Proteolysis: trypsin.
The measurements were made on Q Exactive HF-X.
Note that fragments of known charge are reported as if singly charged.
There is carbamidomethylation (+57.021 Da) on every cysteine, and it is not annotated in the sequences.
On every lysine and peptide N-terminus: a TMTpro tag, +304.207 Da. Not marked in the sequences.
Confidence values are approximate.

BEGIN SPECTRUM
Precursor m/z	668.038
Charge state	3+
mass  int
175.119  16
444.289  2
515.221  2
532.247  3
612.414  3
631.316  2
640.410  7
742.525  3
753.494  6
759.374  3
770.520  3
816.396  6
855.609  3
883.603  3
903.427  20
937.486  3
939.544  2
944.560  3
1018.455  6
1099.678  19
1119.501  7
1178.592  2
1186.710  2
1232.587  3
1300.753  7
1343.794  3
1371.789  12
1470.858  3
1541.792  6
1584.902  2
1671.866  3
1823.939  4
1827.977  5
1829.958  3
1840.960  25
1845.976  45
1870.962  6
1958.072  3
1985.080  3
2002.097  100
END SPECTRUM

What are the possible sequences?
RPVLLTDSGGAVNQDR
Certainty: secure
Alternative assignments: none found

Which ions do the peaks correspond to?
y1 +R (175.119), y4 +NQD (532.247), y5 +V (631.316), y7 +GA (759.374), y8 +G (816.396), y9 +S (903.427), y10 +D (1018.455), y11 +T (1119.501), y12 +L (1232.587), y15 +PVL (1541.792), b4 (770.520), b5 +L (883.603), b7 +TD (1099.678), b8 +S (1186.710), b10 +GG (1300.753), b11 +A (1371.789), b12 +V (1470.858), b13 +N (1584.902), b15 +QD (1827.977), y4-NH3 (515.221), b3-NH3 (640.410), b4-NH3 (753.494), a4 (742.525), a5 (855.609), a11 (1343.794), parent (2002.097)

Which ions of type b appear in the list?
b4, b5, b7, b8, b10, b11, b12, b13 and b15.